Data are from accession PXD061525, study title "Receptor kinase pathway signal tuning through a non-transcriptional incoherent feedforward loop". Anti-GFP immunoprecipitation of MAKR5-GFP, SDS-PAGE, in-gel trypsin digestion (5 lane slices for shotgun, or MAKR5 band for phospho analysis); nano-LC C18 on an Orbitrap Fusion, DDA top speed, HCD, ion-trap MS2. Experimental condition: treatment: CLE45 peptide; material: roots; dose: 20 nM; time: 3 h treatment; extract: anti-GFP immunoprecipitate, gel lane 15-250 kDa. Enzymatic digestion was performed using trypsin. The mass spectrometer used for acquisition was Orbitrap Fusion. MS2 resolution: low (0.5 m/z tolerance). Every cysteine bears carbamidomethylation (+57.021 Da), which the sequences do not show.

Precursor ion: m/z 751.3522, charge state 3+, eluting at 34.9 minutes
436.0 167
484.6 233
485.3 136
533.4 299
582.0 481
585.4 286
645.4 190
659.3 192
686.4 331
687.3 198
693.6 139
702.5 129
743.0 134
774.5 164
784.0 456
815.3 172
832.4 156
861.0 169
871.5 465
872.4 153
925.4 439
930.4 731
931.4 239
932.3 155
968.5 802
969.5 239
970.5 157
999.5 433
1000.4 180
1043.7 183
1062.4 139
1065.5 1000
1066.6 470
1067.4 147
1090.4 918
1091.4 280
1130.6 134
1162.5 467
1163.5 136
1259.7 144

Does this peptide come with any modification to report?
No modification to report.

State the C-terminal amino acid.
Arginine (R).

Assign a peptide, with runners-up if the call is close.
RDEAITEDCPPPPEFHSVR
Reliability: near certain

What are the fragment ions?
  1065.5 y9
  1090.4 b9
  968.5 y8
  930.4 b8
  582.0 y10²⁺
  1066.6 y9 isotope
  1162.5 y10
  871.5 y7
  784.0 y13²⁺
  686.4 b6
  533.4 y9²⁺
  585.4 b5 or b10-H2O²⁺
  1091.4 b9 isotope
  969.5 y8 isotope
  931.4 b8 isotope
  645.4 y5
  815.3 b7
  872.4 y7 isotope
  1163.5 y10 isotope

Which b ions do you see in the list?
b6, b7, b8 and b9.

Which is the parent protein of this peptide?
Protein REGULATOR OF FATTY ACID COMPOSITION 3, chloroplastic (RFC3, Q948R9), residues 211 to 229.

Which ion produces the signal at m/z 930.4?
Peak at m/z 930.4, assigned b8: the first 8 residues (RDEAITED), charge 1+.